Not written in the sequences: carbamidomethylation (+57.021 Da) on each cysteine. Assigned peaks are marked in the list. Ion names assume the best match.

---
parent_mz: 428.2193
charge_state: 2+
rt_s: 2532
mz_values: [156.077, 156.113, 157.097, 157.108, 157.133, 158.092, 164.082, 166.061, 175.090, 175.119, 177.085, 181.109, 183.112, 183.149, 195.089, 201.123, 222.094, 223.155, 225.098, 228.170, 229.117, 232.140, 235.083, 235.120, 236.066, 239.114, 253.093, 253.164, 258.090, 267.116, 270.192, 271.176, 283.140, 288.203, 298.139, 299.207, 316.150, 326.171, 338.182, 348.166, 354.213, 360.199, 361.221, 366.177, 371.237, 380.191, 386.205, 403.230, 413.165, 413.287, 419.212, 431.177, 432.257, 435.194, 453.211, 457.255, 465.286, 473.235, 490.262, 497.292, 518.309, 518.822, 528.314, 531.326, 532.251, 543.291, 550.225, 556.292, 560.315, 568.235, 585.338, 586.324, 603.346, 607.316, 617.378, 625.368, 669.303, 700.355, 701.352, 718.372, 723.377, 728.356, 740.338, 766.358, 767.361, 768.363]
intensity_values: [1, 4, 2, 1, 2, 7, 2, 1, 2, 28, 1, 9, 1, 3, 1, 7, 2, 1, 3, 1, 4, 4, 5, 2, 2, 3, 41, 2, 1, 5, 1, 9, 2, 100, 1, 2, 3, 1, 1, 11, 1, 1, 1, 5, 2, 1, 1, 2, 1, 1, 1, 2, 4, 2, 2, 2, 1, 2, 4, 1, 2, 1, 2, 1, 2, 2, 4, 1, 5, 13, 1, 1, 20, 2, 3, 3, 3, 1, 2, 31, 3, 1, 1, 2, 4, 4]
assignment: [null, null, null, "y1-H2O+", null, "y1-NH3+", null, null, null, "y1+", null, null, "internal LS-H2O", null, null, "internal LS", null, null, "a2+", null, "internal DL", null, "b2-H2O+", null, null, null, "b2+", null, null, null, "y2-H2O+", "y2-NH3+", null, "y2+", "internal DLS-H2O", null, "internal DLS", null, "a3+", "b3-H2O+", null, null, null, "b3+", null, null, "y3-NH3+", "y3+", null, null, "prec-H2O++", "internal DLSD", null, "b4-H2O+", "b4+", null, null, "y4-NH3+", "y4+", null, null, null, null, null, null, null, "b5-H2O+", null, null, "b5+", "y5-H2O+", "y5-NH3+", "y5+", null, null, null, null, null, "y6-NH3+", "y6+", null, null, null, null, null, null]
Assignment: HDLSDLR (confidence 99%)
Mods: none; Molecular formula: C35H58N12O13; Monoisotopic mass: 854.4246 Da; Matched intensity: 73%; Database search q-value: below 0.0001; Species: Ruegeria pomeroyi; Observed mass: 854.424 Da; Stretches of unproven order: none

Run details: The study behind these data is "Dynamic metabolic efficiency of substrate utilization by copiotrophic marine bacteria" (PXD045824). Species in the dataset: Alteromonas macleodii and Ruegeria pomeroyi DSS-3. Recorded for this sample: strain: DSS-3; material: cells; medium: glucose + acetate. Protein digestion was performed with trypsin. Instrument = Orbitrap Fusion.